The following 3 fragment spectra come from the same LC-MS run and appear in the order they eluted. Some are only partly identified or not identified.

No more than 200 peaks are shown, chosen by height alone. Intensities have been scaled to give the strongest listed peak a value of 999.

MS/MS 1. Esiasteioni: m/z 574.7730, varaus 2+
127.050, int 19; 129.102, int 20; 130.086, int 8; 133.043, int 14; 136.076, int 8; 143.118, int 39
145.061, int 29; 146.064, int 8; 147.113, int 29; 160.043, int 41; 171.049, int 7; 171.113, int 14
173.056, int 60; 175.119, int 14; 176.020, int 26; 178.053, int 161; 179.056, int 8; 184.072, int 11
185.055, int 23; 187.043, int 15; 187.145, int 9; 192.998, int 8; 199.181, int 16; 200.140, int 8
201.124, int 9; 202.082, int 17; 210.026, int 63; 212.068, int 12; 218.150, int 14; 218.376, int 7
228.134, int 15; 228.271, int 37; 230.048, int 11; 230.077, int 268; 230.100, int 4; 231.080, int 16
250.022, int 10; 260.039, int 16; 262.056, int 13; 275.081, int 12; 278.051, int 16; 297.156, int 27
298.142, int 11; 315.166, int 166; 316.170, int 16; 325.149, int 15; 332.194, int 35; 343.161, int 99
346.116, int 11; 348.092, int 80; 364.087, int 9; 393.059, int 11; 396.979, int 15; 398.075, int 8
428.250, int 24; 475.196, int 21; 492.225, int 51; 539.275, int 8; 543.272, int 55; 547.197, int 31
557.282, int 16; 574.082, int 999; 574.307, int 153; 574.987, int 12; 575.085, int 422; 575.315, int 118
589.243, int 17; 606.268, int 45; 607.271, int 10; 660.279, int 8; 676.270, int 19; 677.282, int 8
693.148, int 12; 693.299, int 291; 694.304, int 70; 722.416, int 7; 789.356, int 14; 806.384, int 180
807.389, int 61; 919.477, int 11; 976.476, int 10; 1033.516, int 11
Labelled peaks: 147.11: y1 +K, 218.15: y2 +A, 332.19: y3 +N, 492.23: y4 +C[+57.0215], 606.27: y5 +N, 693.30: y6 +S, 806.38: y7 +I, 919.48: y8 +L, 1033.52: y10 +GG, 173.06: b2 +N[+0.9840]G, 230.08: b3 +G, 343.16: b4 +L, 543.27: b6 +IS, 129.10: y1-H2O, 130.09: y1-NH3, 200.14: y2-H2O, 201.12: y2-NH3, 315.17: y3-NH3, 475.20: y4-NH3, 589.24: y5-NH3, 676.27: y6-NH3, 789.36: y7-NH3, 212.07: b3-H2O, 325.15: b4-H2O, 145.06: a2, 202.08: a3, 143.12: internal GL-CO, 171.11: internal GL, 228.13: internal GGL, 275.08: internal NC[+57.0215], 346.12: internal C[+57.0215]NA, 428.25: internal LISN, 133.04: C(cam) immonium, 146.06: a2 isotope, 231.08: b3 isotope, 316.17: y3-NH3 isotope, 607.27: y5 isotope, 694.30: y6 isotope, 807.39: y7 isotope
Ranking:
1) N[+0.9840]GGLISNC[+57.0215]NAK (99%)
Calculated monoisotopic mass: 1147.5292 Da
Mass error: +2.0 ppm
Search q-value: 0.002
Order taken from the database: none

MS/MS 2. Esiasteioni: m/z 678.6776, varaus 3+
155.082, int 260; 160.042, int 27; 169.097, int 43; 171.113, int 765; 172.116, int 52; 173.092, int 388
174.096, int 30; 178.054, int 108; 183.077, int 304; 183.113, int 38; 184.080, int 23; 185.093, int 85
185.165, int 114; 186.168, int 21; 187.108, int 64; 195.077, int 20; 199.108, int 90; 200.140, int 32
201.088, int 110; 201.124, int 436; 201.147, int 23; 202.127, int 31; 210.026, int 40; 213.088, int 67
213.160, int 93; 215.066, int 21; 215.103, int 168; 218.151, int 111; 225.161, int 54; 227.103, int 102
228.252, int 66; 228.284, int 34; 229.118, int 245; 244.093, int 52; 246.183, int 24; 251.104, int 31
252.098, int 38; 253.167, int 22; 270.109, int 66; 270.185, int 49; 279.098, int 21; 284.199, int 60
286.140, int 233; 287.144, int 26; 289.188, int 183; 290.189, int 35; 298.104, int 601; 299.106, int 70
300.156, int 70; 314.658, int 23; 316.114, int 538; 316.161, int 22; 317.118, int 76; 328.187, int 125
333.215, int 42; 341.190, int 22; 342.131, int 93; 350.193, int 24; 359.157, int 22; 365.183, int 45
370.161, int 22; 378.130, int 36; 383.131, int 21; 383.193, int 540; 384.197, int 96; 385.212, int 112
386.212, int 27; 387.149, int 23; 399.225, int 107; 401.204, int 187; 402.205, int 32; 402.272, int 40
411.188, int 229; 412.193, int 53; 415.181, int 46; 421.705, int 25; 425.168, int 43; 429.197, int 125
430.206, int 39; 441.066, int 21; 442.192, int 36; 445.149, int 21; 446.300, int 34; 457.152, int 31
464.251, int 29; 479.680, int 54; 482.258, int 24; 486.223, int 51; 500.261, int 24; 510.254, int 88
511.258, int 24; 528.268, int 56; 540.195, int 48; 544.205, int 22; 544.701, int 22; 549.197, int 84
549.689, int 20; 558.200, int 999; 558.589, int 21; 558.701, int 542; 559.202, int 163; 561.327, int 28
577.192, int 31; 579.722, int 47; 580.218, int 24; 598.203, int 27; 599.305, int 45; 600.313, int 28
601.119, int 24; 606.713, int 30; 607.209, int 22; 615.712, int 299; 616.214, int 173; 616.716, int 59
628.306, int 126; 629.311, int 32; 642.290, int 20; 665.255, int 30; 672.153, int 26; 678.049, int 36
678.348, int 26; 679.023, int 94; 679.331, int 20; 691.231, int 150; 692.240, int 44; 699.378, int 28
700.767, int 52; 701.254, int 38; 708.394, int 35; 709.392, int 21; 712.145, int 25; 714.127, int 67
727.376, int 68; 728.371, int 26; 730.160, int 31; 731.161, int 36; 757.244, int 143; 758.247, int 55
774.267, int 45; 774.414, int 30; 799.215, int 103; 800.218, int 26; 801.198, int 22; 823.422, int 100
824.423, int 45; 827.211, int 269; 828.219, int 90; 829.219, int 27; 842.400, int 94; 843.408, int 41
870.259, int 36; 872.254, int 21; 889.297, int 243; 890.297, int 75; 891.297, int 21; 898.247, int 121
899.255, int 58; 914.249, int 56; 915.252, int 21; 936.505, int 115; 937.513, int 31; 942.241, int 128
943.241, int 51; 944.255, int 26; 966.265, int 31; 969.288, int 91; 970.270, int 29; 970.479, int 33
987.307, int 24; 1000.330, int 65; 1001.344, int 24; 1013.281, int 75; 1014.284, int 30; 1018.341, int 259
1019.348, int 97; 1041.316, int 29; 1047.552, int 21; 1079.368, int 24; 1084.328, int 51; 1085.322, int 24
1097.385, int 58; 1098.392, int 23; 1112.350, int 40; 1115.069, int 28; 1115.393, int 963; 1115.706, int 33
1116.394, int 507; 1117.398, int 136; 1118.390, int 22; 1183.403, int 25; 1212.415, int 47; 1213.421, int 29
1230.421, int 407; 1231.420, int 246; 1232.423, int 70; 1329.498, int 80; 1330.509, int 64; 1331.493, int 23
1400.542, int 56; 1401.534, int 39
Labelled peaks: 246.18: y2 +VK, 333.22: y3 +S, 446.30: y4 +L, 561.33: y5 +D, 708.39: y6 +F, 823.42: y7 +D, 936.51: y8 +L, 628.31: b5, 314.66: b5^2, 727.38: b6 +V, 842.40: b7 +D, 421.71: b7^2, 253.17: b2-NH3, 600.31: a5, 699.38: a6, 629.31: b5 isotope, 709.39: y6 isotope, 824.42: y7 isotope, 843.41: b7 isotope, 937.51: y8 isotope
Ranking:
1) LRN[+0.9840]NEVDQQLDFDLSVK (40%)
2) LRNN[+0.9840]EVDQQLDFDLSVK (35%)
Positional isomers that this scan does not fully resolve.

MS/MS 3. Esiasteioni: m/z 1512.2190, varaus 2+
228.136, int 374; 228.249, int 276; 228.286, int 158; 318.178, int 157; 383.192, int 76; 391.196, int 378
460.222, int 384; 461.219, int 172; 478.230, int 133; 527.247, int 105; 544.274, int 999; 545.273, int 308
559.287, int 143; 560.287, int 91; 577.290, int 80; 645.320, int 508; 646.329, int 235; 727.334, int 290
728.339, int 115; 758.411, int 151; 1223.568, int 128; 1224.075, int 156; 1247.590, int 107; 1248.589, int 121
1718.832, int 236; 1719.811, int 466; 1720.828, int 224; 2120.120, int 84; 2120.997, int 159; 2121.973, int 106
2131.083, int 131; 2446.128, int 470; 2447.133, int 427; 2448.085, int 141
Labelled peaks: 318.18: y3 +GNK, 544.27: y5 +PE, 645.32: y6 +T, 758.41: y7 +L, 1247.59: y11, 1718.83: y15, 2446.13: y22, 1223.57: y22^2, 228.14: b2 +NL, 391.20: b3 +Y, 478.23: b4 +S, 577.29: b5 +V, 527.25: y5-NH3, 460.22: b4-H2O, 559.29: b5-H2O, 383.19: internal PLDG, 545.27: y5 isotope, 560.29: b5-H2O isotope, 646.33: y6 isotope, 1224.08: y22^2 isotope, 1248.59: y11 isotope, 2447.13: y22 isotope
Ranking:
1) NLYSVPLDGSQ[+0.9840]EPTC[+57.0215]ISC[+57.0215]ELLTPEGNK at M+1 (70%)
2) NLYSVPLDGSQEPTC[+57.0215]ISC[+57.0215]ELLTPEGNK at M+2 (15%)
Deamidation and a 13C precursor both add about 1 Da.

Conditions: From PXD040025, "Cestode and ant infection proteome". Sample source (organism): Temnothorax nylanderi. The protease here was trypsin. Precursors were fragmented using HCD; instrument: Q Exactive HF.